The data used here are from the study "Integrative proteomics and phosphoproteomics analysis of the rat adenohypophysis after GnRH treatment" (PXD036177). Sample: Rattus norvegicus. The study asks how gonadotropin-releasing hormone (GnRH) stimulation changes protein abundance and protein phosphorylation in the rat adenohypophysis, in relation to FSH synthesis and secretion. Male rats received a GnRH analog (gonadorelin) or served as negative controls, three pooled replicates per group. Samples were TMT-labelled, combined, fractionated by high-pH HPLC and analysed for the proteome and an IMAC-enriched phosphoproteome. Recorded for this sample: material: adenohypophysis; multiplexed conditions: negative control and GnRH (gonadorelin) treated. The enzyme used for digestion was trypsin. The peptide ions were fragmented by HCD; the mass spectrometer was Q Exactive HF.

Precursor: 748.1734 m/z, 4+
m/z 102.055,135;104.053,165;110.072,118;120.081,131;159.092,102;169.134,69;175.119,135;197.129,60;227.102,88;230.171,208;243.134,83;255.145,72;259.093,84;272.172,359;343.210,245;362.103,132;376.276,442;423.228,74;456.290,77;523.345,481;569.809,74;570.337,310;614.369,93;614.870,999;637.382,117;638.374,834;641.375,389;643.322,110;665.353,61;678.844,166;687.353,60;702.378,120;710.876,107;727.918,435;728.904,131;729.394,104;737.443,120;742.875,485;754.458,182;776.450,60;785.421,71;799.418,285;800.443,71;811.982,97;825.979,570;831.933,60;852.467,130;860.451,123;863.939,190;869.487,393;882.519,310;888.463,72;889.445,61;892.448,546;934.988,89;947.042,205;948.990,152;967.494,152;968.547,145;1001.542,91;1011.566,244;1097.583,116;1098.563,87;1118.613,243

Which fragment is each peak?
175.119 (y(1)) | 272.172 (y(2)) | 343.210 (y(3)) | 456.290 (y(4)) | 570.337 (y(5)) | 641.375 (y(6)) | 754.458 (y(7)) | 869.487 (y(8)) | 968.547 (y(9)) | 729.394 (b(4)) | 800.443 (b(5)) | 614.870 (b(7)^2) | 727.918 (b(9)^2) | 776.450 (b(10)^2) | 825.979 (b(11)^2) | 882.519 (b(12)^2) | 947.042 (b(13)^2) | 1011.566 (b(14)^2) | 1118.613 (b(16)^2) | 255.145 (y(2)-NH3) | 852.467 (y(8)-NH3) | 169.134 (PV-CO internal) | 197.129 (PV internal) | 227.102 (PE internal) | 243.134 (LE internal) | 259.093 (EE internal) | 423.228 (PEPV internal) | 665.353 (PEPVIE internal) | 102.055 (imm(E)) | 230.171 (intact tag)

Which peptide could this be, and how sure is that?
[+229.1629]-EQLEAAK[+229.1629]PEPVIEEVDLANLAPR, 99%

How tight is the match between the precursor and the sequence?
Expected m/z 748.1707; deviation +3.6 ppm.

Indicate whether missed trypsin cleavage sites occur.
Zero missed sites.

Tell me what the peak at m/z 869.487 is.
That's y(8) at m/z 869.487, in other words the last 8 residues (DLANLAPR), charge 1+.

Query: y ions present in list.
y1, y2, y3, y4, y5, y6, y7, y8 and y9.